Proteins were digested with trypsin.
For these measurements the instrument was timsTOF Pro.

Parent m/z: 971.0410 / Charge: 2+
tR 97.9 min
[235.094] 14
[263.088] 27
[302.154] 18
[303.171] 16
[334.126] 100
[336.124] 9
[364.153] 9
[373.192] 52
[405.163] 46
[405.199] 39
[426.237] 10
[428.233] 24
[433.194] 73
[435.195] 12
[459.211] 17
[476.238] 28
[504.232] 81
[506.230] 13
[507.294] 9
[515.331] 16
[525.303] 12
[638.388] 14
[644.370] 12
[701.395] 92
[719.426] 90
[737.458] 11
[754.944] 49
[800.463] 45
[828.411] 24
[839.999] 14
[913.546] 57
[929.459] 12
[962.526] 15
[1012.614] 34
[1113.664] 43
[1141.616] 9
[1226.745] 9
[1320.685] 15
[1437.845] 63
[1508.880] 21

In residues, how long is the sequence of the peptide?
It contains 19 residues.

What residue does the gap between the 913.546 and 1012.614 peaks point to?
For a gap of 99.068, the match is valine (V), with residue mass 99.068.

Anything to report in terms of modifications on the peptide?
Nope.

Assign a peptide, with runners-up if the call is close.
1. MMAVAPNLTVLVGELVGAR, almost certain

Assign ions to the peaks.
* 515.331 = y5
* 644.370 = y6
* 701.395 = y7
* 800.463 = y8
* 913.546 = y9
* 1012.614 = y10
* 1113.664 = y11
* 1226.745 = y12
* 1437.845 = y14
* 719.426 = y14++
* 1508.880 = y15
* 754.944 = y15++
* 839.999 = y17++
* 263.088 = b2
* 334.126 = b3
* 433.194 = b4
* 504.232 = b5
* 828.411 = b8
* 929.459 = b9
* 1141.616 = b11
* 235.094 = a2
* 405.199 = a4
* 476.238 = a5
* 962.526 = p-NH3++
* 302.154 = internal-MAV
* 373.192 = internal-MAVA
* 426.237 = internal-PNLT
* 525.303 = internal-PNLTV
* 638.388 = internal-PNLTVL

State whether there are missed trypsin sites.
Zero missed sites.

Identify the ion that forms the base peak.
The peak at m/z 334.126 is assigned to b3, which represents the first 3 residues (MMA), charge 1+.